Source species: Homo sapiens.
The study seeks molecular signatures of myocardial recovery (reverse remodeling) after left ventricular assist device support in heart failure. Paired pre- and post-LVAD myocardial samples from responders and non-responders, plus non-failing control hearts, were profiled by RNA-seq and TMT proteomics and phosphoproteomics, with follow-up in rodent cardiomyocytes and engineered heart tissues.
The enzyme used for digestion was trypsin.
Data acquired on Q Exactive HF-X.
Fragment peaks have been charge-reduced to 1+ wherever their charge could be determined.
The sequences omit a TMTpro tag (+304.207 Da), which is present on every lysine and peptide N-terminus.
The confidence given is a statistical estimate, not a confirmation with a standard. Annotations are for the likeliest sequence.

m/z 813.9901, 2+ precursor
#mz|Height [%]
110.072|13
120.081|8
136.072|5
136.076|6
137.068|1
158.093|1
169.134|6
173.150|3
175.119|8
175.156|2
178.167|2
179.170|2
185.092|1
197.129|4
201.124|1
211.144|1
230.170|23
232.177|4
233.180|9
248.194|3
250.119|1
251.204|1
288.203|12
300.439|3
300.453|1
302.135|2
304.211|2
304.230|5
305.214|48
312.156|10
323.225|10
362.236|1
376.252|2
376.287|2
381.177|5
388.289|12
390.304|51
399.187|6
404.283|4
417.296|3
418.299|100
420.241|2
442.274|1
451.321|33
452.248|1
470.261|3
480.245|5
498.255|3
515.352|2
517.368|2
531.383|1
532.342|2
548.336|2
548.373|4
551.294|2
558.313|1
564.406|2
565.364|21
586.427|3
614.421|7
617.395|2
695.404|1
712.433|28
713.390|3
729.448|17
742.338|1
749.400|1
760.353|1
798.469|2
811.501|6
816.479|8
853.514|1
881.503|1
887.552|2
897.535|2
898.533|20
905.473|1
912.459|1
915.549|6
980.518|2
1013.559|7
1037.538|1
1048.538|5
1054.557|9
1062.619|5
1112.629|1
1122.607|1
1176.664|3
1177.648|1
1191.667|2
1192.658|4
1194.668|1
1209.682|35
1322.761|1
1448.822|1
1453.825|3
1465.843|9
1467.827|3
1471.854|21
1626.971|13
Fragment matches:
451.321	y(1) +K
565.364	y(2) +N
712.433	y(3) +F
811.501	y(4) +V
898.533	y(5) +S
1013.559	y(6) +D
1112.629	y(7) +V
1209.682	y(8) +P
418.299	b(1) +L
515.352	b(2) +P
614.421	b(3) +V
729.448	b(4) +D
816.479	b(5) +S
915.549	b(6) +V
1062.619	b(7) +F
1176.664	b(8) +N
548.336	y(2)-17
695.404	y(3)-17
881.503	y(5)-17
1191.667	y(8)-18
1192.658	y(8)-17
798.469	b(5)-18
897.535	b(6)-18
390.304	a(1)
586.427	a(3)
887.552	a(6)
1626.971	precursor
169.134	internal PV-28
197.129	internal PV
302.135	internal VDS
312.156	internal PVD
399.187	internal PVDS
498.255	internal PVDSV
120.081	immonium F
305.214	cleaved tag
ID: LPVDSVFNK
ID confidence: 99%
Calculated monoisotopic mass: 1625.9638 Da; Cleavages seen: 8 of 8; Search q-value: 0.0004; From protein: RNA-binding protein 25 (RBM25, P49756); Residues: 689-697; Taxon: Homo sapiens; Measured neutral mass: 1625.966 Da